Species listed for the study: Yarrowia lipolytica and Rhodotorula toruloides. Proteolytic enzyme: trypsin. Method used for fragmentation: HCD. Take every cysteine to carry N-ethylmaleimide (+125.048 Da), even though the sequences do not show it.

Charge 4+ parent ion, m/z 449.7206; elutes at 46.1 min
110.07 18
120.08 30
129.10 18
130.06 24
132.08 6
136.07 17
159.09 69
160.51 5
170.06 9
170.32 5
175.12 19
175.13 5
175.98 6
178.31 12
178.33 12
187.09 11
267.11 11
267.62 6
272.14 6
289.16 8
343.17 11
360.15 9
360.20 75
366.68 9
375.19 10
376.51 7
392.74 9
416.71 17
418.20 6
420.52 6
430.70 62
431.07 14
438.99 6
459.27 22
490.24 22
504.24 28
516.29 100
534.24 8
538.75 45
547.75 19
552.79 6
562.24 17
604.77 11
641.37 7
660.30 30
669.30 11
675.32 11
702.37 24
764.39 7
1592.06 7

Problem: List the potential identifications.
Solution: {"HETGHIGQFSWGVANR": "99%"}

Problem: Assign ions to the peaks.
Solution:
Imm-H	110.07
Imm-F	120.08
Imm-W	159.09
y1	175.12
b2	267.11
y2-NH3	272.14
y2	289.16
y3-NH3	343.17
y3	360.20
b7²⁺	366.68
b8²⁺	430.70
y4	459.27
b9²⁺	504.24
y5	516.29
a5	534.24
b10-H2O²⁺	538.75
b10²⁺	547.75
b5	562.24
b12-H2O²⁺	660.30
b12²⁺	669.30
b6	675.32
y6	702.37

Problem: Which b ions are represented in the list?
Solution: b2, b5, b6, b7, b8, b9, b10 and b12.